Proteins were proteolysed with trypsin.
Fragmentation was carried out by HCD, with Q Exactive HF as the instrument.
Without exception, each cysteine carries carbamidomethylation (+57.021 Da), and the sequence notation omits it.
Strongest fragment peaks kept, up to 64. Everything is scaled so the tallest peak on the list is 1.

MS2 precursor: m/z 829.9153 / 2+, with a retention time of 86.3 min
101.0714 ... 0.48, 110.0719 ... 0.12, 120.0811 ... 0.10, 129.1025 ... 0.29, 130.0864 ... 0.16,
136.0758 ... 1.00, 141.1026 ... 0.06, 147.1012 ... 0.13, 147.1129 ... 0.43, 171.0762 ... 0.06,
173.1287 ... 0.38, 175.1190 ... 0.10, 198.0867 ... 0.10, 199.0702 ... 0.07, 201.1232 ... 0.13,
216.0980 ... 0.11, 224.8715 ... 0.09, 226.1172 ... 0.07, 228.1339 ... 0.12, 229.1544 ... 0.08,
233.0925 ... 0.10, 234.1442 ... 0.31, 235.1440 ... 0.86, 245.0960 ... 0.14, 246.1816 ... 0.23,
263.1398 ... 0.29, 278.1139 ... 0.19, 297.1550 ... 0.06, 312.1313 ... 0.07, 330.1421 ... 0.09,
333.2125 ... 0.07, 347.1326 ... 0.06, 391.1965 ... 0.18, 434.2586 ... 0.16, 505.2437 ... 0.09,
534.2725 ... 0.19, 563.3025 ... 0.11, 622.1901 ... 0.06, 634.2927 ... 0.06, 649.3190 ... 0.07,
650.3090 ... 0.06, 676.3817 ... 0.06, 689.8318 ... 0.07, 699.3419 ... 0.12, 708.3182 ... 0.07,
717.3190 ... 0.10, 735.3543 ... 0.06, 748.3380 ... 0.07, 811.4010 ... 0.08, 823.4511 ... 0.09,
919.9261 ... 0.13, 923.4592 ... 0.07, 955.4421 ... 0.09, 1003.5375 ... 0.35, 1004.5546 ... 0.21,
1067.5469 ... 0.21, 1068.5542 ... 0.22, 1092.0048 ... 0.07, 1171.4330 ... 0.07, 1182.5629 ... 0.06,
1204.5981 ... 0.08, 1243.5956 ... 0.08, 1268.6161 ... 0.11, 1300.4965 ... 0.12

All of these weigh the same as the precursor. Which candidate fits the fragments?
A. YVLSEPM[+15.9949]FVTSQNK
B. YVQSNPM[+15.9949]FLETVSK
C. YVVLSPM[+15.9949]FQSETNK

Choice B (YVQSNPM[+15.9949]FLETVSK). The matched b and y ions number 3 for A, 12 for B and 3 for C.

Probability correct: 0.90
Marked peaks:
m/z 101.07: immonium Q
m/z 120.08: immonium F
m/z 129.10: y1-H2O
m/z 130.09: y1-NH3
m/z 136.08: immonium Y
m/z 147.11: y1
m/z 173.13: TV-CO internal
m/z 198.09: QS-H2O internal
m/z 201.12: TV internal
m/z 216.10: QS internal
m/z 228.13: VQ internal
m/z 234.14: y2
m/z 235.14: a2
m/z 245.10: PM[+15.9949] internal
m/z 263.14: b2
m/z 312.13: QSN-H2O internal
m/z 330.14: QSN internal
m/z 333.21: y3
m/z 391.20: b3
m/z 434.26: y4
m/z 505.24: PM[+15.9949]FL internal
m/z 534.27: y9²⁺
m/z 563.30: y5
m/z 634.29: PM[+15.9949]FLE internal
m/z 676.38: y6
m/z 689.83: y12-H2O²⁺
m/z 823.45: y7
m/z 1003.54: y9-CH4SO
m/z 1067.55: y9
m/z 1068.55: y9 M+1
m/z 1268.62: y11